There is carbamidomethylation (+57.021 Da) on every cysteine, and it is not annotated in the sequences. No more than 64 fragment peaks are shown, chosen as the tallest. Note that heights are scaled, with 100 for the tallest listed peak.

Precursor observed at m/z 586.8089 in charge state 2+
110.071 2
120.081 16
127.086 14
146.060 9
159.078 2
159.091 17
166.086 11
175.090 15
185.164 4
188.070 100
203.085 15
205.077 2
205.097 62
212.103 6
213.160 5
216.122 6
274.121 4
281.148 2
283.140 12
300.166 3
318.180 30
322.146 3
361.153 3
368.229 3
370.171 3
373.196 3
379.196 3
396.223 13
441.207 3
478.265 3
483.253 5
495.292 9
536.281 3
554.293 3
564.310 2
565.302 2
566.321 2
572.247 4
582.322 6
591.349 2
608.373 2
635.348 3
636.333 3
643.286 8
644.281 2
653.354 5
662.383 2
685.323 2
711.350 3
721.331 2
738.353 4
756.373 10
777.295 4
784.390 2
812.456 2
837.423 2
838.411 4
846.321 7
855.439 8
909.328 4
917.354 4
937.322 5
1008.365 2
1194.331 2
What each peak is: 159.091 -> imm(W); 175.090 -> a2; 203.085 -> b2; 205.097 -> y1; 274.121 -> b3; 283.140 -> int(PNA); 318.180 -> y2; 361.153 -> b4; 370.171 -> int(ASPN); 396.223 -> int(PNAL); 495.292 -> int(PNALV); 572.247 -> b6; 608.373 -> int(PNALVL); 643.286 -> b7; 738.353 -> b8-18; 756.373 -> b8; 837.423 -> b9-18; 838.411 -> b9-17; 855.439 -> b9
Call: AMASPNALVLW
Certainty: 99%
Theoretical neutral mass: 1171.6060 Da; Share of listed intensity explained: 45%; Bond coverage: 8 of 10; Order not shown by the fragments: A1-M2, P5-N6

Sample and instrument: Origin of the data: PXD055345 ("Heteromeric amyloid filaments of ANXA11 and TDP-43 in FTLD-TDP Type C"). The sample analysed here came from Homo sapiens. The sample: material: prefrontal cortex, sarkosyl-insoluble filament extract; clinical group: FTLD-TDP type C; extract: sarkosyl-insoluble, chymotrypsin digest; fraction: 2. The digesting enzyme was chymotrypsin. Tandem mass spectra were obtained on Q Exactive Plus by means of HCD fragmentation.